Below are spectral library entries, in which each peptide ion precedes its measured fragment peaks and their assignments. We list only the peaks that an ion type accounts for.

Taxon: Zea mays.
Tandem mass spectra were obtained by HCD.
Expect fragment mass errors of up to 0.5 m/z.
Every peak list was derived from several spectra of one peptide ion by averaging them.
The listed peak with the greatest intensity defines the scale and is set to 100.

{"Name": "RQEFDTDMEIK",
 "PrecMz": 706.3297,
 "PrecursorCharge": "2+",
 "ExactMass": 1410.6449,
 "ions": [[147.09, 45, "y1"], [242.22, 7, "y2-H2O"], [260.22, 40, "y2"], [371.38, 9, "y3-H2O"], [389.27, 7, "y3"], [414.28, 8, "b3"], [520.35, 21, "y4"], [659.34, 6, "b5-NH3"], [676.39, 37, "b5"], [677.44, 10, "b5 13C"], [697.71, 11, "parent-H2O++"], [736.47, 8, "y6"], [777.49, 5, "b6"], [875.43, 10, "b7-NH3"], [892.46, 94, "b7"], [893.45, 31, "b7 13C"], [1023.49, 32, "b8"], [1024.55, 11, "b8 13C"], [1124.57, 28, "a9"], [1135.57, 6, "b9-NH3"], [1152.54, 100, "b9"], [1153.52, 40, "b9 13C"], [1237.61, 11, "y10-H2O or a10"], [1265.68, 22, "b10"], [1266.62, 8, "b10 13C"]]}
Estimated confidence: 99%

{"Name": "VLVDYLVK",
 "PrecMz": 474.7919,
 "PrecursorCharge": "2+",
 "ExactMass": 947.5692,
 "ions": [[135.97, 34, "Imm-Y"], [147.13, 19, "y1"], [185.14, 100, "a2"], [213.21, 32, "b2"], [228.22, 5, "y2-H2O"], [246.21, 19, "y2"], [319.18, 5, "y5++"], [359.31, 9, "y3"], [522.41, 25, "y4"], [523.38, 6, "y4 13C"], [590.42, 7, "b5"], [637.54, 21, "y5"], [638.45, 7, "y5 13C"], [736.51, 72, "y6"], [737.53, 16, "y6 13C"], [849.57, 20, "y7"], [850.59, 5, "y7 13C"]]}
Estimated confidence: 99%

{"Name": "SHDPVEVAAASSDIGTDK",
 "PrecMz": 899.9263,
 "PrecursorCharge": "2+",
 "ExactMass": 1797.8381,
 "ions": [[197.14, 29, "a2"], [225.14, 94, "b2"], [322.18, 16, "b3-H2O"], [340.18, 100, "b3"], [402.36, 15, "y4-H2O"], [420.25, 15, "y4"], [515.33, 21, "y5-H2O"], [533.37, 28, "y5"], [648.42, 16, "y6"], [665.49, 22, "b6"], [764.58, 38, "b7"], [822.53, 23, "y8"], [890.93, 19, "parent-H2O++"], [893.52, 25, "y9"], [964.58, 31, "y10"], [1035.57, 44, "y11"], [1036.58, 20, "y11 13C"], [1134.57, 27, "y12"], [1135.71, 16, "y12 13C"], [1263.68, 24, "y13"], [1459.84, 77, "y15"], [1460.88, 38, "y15 13C"], [1575.02, 25, "y16"]]}
Estimated confidence: 99%

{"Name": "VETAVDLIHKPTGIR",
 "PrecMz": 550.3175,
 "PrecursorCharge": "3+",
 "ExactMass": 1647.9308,
 "ions": [[173.12, 32, "y3++"], [201.12, 69, "a2"], [229.10, 39, "b2"], [404.78, 22, "y7++"], [543.32, 66, "y5"], [575.24, 17, "y10++"], [625.03, 30, "y11++"], [660.58, 28, "y12++"], [671.35, 31, "y6"], [681.34, 18, "b13++"], [711.04, 100, "y13++"], [766.57, 23, "y14-H2O++"], [775.61, 24, "y14++"], [808.46, 53, "y7"], [809.45, 25, "y7 13C"], [921.50, 19, "y8"]]}
Estimated confidence: 99%